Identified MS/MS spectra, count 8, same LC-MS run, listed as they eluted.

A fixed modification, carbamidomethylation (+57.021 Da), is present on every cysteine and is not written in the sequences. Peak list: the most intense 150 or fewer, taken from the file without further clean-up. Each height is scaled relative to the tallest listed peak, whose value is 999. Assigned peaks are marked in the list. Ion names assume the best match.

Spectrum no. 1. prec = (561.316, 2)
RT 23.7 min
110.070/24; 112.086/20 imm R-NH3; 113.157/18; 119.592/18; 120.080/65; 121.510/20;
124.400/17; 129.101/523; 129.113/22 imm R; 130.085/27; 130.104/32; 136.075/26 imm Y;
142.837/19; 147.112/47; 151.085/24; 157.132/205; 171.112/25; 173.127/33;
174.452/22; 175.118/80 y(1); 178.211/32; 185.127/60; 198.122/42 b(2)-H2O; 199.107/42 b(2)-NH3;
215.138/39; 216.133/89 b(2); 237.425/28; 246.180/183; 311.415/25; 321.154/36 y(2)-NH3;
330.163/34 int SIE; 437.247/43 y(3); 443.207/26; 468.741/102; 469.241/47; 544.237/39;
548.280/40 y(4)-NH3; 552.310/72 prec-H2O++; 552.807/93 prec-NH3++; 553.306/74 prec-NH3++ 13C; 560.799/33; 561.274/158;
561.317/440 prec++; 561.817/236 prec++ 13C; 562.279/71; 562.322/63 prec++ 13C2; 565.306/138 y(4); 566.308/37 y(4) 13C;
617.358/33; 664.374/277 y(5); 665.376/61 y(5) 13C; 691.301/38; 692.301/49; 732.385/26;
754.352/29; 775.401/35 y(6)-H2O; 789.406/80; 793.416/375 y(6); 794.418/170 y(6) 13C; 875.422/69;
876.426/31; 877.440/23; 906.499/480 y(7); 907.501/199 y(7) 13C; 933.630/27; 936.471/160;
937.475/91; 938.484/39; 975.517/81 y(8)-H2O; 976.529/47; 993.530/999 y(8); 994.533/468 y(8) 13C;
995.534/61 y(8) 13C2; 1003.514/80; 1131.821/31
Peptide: KSIEVQVYR (very strong, 99%)
Modifications: none
Calculated monoisotopic mass: 1120.6241 Da
Explained intensity: 63%
Cleavages seen: 7 of 8
Stretches of unproven order: V7-Y8
Likely interfering peptide: AIFGDKAGDVK (2+, m/z 560.80): y(1) = 147.112, b(2) = 185.127, y(2) = 246.180, y(6) = 617.358, y(7) = 732.385, y(8) = 789.406, b(9) = 875.422, y(9) = 936.471

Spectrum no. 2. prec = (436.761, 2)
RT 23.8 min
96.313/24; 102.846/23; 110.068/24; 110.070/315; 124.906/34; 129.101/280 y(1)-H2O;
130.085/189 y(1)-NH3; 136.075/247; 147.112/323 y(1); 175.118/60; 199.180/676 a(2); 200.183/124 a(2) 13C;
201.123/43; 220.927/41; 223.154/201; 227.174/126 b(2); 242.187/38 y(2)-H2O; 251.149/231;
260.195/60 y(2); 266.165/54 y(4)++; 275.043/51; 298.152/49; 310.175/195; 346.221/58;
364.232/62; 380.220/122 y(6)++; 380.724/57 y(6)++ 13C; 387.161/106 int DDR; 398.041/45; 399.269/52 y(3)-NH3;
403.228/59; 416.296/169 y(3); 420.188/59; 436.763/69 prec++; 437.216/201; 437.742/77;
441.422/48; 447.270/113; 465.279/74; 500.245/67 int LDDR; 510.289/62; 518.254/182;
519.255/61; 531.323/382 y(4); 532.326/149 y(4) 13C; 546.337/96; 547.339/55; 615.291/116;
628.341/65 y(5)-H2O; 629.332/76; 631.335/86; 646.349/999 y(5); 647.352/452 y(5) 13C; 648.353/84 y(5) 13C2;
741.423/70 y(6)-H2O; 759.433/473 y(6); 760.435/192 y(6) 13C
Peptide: LLDDRLK (very strong, 99%)
Modifications: none
Calculated monoisotopic mass: 871.5127 Da
Explained intensity: 64%
Cleavages seen: 6 of 6
Stretches of unproven order: none

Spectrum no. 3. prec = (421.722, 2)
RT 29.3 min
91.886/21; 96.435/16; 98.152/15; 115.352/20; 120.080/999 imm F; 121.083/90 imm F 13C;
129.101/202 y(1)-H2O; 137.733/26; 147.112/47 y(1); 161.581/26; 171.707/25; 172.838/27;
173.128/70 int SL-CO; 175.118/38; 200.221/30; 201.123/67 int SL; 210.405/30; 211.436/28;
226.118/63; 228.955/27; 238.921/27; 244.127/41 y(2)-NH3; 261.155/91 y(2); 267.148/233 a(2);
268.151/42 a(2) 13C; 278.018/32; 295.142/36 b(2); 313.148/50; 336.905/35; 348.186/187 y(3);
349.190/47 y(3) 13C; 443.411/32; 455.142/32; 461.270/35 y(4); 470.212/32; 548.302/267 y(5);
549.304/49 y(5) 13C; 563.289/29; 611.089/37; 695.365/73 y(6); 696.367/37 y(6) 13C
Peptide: FFSLSNK (very strong, 99%)
Modifications: none
Calculated monoisotopic mass: 841.4334 Da
Explained intensity: 79%
Cleavages seen: 6 of 6
Stretches of unproven order: none

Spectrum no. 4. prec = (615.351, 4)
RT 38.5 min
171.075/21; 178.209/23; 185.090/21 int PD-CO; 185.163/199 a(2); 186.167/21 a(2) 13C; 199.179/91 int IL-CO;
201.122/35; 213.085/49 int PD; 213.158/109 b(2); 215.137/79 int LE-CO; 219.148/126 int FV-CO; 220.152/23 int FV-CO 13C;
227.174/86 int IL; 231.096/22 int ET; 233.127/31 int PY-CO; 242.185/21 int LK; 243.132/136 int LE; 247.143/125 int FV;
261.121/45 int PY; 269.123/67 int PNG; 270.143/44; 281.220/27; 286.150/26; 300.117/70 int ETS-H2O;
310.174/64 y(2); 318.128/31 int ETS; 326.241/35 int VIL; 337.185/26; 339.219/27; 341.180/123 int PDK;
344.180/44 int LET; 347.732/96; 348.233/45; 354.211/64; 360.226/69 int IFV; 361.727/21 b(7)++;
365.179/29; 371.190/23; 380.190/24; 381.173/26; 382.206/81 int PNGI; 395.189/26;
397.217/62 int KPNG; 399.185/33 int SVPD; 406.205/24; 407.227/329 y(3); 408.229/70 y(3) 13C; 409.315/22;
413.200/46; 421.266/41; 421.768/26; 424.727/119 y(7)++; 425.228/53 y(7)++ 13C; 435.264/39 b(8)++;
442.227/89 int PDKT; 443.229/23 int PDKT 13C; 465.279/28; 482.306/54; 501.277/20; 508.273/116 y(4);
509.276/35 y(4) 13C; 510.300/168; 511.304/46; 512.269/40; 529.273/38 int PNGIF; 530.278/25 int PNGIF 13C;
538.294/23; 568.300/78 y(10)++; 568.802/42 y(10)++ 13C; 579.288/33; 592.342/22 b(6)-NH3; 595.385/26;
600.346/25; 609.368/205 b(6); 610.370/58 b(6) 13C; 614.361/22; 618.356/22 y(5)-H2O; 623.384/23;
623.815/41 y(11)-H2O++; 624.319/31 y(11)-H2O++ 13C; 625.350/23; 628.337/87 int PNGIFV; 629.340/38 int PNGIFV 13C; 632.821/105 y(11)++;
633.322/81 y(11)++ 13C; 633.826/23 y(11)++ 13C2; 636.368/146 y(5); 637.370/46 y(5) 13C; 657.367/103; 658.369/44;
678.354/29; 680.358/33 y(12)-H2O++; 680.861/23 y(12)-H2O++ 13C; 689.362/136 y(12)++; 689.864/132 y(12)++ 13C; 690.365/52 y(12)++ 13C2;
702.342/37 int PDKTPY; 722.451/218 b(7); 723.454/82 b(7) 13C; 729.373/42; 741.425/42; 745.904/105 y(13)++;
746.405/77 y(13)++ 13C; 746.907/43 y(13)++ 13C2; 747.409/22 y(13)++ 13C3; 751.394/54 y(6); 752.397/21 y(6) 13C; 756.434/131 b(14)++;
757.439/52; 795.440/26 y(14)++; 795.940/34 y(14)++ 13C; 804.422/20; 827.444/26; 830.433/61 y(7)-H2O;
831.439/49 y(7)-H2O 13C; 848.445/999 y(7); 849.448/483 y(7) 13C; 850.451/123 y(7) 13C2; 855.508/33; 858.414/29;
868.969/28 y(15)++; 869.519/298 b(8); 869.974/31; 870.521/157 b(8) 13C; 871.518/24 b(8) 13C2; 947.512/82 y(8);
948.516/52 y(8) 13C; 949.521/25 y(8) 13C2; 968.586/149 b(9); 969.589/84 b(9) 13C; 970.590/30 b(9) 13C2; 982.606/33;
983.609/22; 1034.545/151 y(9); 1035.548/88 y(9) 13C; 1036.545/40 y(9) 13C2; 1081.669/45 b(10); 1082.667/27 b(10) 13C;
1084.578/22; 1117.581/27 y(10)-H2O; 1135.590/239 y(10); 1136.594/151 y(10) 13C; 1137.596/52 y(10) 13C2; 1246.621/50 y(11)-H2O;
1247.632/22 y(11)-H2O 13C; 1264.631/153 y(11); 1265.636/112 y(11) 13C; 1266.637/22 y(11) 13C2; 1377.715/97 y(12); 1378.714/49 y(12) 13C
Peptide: VLKPNGIFVILETSVPDKTPYK (very strong, 99%)
Modifications: none
Calculated monoisotopic mass: 2457.3883 Da
Explained intensity: 84%
Cleavages seen: 16 of 21
Stretches of unproven order: V1-L2, K3-G6, Y21-K22

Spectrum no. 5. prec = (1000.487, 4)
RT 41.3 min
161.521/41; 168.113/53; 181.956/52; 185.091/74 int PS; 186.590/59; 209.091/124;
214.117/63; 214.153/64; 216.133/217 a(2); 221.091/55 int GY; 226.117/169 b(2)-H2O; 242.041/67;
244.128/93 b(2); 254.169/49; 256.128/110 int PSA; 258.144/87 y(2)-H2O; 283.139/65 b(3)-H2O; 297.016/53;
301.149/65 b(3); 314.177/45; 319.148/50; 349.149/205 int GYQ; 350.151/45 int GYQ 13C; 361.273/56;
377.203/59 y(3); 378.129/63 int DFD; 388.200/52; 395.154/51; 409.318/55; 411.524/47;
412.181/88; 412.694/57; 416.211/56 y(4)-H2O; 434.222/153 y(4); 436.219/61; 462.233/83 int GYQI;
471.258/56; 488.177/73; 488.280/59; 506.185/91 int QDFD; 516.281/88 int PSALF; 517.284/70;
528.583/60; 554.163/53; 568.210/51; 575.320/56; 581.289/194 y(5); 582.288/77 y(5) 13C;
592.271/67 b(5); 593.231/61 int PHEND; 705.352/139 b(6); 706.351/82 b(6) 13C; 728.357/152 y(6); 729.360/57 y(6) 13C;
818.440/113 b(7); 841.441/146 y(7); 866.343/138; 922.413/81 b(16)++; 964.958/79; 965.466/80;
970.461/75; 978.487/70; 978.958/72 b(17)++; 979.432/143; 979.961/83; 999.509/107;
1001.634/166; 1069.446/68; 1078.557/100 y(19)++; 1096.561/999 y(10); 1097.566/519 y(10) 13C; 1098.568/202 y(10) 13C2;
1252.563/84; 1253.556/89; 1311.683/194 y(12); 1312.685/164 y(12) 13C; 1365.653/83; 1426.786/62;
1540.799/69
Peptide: DKGYQIIATTPHENDCLIQDFDISKPSALFFGTEK (strong, 90%)
Modifications: only the fixed ones
Calculated monoisotopic mass: 3997.9408 Da
Explained intensity: 63%
Cleavages seen: 14 of 34
Stretches of unproven order: D1-K2, Y4-Q5, A8-C16, I18-I23, S24-K25, P26-A28, T33-K35

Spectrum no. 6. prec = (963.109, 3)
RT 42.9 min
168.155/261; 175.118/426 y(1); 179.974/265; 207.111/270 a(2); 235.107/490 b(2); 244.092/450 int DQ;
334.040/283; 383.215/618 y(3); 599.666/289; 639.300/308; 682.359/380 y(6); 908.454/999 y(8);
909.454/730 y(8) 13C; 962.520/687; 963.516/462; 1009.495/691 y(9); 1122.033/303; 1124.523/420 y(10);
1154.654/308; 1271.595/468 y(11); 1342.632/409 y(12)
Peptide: YADQLINSGWAYYAFDTPEALDAHR (strong, 90%)
Modifications: none
Calculated monoisotopic mass: 2886.3249 Da
Explained intensity: 67%
Cleavages seen: 9 of 24
Stretches of unproven order: Y1-A2, D3-Y13, P18-E19, A20-D22, A23-H24

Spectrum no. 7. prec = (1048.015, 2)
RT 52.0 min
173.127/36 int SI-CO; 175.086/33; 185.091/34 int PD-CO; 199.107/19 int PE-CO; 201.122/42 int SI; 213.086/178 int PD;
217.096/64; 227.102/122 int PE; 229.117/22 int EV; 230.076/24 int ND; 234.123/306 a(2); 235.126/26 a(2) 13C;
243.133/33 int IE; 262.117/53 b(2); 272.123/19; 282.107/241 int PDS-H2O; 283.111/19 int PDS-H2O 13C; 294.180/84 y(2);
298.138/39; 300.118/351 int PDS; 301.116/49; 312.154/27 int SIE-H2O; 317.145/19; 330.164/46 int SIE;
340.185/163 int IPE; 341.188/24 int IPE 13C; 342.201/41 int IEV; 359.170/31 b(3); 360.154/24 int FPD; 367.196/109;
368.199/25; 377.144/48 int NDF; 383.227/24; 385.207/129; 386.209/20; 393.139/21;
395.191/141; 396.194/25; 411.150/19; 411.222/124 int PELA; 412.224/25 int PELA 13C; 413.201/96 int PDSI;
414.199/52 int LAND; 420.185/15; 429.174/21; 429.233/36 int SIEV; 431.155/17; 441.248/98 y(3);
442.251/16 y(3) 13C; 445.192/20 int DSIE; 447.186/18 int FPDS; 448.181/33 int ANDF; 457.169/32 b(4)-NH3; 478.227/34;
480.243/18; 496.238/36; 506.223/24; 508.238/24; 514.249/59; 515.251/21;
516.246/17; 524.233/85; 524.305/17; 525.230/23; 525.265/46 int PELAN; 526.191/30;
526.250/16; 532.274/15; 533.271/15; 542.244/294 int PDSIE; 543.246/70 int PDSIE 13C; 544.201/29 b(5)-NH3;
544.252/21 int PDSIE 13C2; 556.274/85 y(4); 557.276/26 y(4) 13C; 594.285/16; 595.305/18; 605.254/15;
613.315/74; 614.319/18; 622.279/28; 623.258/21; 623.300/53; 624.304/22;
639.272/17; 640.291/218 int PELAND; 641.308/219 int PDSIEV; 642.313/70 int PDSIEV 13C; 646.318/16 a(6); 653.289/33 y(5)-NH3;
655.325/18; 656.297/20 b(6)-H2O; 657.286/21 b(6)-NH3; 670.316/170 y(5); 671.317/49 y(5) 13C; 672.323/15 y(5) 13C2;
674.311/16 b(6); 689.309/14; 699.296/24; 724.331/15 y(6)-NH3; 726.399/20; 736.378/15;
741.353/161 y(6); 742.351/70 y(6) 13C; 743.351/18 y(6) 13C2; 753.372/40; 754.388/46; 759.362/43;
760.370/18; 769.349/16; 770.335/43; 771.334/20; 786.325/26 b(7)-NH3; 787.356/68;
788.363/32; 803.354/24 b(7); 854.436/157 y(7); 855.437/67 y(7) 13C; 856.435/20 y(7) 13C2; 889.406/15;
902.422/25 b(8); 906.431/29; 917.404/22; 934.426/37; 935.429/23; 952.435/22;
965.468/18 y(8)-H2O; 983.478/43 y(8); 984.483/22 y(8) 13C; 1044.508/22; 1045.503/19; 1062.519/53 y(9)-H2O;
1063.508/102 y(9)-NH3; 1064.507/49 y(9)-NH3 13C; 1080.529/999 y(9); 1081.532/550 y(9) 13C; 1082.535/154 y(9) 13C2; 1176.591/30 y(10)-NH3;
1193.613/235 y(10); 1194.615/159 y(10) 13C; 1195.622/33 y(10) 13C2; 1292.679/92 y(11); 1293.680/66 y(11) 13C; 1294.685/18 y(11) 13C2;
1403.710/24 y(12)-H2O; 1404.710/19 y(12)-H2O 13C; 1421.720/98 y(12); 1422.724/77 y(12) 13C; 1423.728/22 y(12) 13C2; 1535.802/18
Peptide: NFPDSIEVIPELANDFFK (very strong, 99%)
Modifications: none
Calculated monoisotopic mass: 2094.0310 Da
Explained intensity: 78%
Cleavages seen: 13 of 17
Stretches of unproven order: N1-F2, D4-I6, F17-K18

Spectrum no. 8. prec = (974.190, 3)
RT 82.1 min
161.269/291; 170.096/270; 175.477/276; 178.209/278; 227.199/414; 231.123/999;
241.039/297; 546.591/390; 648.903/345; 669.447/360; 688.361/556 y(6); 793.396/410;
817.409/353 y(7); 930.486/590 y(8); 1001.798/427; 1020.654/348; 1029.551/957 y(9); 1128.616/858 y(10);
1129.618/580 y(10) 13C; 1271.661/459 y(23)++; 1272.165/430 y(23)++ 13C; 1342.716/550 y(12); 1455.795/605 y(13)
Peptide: IKHPSEFVNVGEKLDVVVLELDVEGR (strong, 90%)
Modifications: none
Calculated monoisotopic mass: 2919.5706 Da
Explained intensity: 54%
Cleavages seen: 8 of 25
Stretches of unproven order: I1-H3, P4-K13, D15-V16, L21-R26

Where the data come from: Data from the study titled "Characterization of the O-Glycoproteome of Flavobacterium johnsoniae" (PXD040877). Sample from Flavobacterium johnsoniae UW101. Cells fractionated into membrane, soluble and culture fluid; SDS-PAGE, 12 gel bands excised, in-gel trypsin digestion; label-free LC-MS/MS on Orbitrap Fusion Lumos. Conditions of this sample: strain: UW101; material: soluble fraction; extract: SDS-PAGE gel bands, trypsin digest. Protease for the digest: trypsin. Instrument of acquisition: Orbitrap Fusion Lumos.